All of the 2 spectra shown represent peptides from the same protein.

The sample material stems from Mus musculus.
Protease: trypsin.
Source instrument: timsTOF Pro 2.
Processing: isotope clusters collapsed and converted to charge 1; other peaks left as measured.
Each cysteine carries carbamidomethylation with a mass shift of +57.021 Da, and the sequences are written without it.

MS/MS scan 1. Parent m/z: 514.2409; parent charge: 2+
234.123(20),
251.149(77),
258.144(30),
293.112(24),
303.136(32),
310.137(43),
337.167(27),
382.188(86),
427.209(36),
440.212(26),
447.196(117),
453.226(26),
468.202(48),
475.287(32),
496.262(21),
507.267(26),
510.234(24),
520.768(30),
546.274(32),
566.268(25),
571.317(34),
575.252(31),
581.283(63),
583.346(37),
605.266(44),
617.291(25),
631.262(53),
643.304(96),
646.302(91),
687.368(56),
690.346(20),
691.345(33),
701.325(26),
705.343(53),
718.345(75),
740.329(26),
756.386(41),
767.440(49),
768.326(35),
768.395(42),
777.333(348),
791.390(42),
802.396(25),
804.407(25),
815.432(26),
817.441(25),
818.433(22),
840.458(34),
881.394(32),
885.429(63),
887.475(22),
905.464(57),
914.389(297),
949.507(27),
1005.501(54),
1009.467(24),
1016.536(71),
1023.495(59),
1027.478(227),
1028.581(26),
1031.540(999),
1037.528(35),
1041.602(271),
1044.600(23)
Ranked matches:
- LHMAQHYQ - secure
Ions assigned:
* 310.137 = y2 +YQ
* 447.196 = y3 +H
* 575.252 = y4 +Q
* 646.302 = y5 +A
* 777.333 = y6 +M
* 914.389 = y7 +H
* 251.149 = b2 +LH
* 382.188 = b3 +M
* 453.226 = b4 +A
* 581.283 = b5 +Q
* 718.345 = b6 +H
* 881.394 = b7 +Y
* 293.112 = y2-NH3
* 701.325 = b6-NH3
* 690.346 = a6
* 1027.478 = precursor
* 468.202 = int. HMAQ

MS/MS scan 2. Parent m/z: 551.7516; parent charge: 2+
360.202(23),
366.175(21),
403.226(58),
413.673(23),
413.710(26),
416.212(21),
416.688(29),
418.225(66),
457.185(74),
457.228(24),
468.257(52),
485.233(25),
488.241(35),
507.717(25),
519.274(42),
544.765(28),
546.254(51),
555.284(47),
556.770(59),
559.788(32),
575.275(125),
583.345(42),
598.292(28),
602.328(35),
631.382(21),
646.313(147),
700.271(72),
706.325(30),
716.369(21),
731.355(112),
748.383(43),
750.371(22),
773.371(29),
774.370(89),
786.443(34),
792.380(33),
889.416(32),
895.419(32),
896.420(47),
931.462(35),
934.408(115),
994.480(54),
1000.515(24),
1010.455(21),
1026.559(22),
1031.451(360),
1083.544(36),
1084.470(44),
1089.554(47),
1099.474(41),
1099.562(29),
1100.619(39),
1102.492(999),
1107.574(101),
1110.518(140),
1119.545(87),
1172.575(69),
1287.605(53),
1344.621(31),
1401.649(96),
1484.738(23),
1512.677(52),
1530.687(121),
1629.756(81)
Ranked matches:
- APCQAGDLRD - secure
Ions assigned:
* 403.226 = y3 +LRD
* 575.275 = y5 +GD
* 646.313 = y6 +A
* 774.370 = y7 +Q
* 934.408 = y8 +C
* 1031.451 = y9 +P
* 457.185 = b4
* 700.271 = b7 +AGD
* 485.233 = b9 2+ +LR
* 507.717 = y9-NH3 2+
* 1102.492 = precursor

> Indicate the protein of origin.
Transcription factor SOX-2 (Sox2, P48432).

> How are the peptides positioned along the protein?
APCQAGDLRD (265-274), LHMAQHYQ (294-301).

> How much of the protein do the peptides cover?
6%, that is 18 of 319 residues.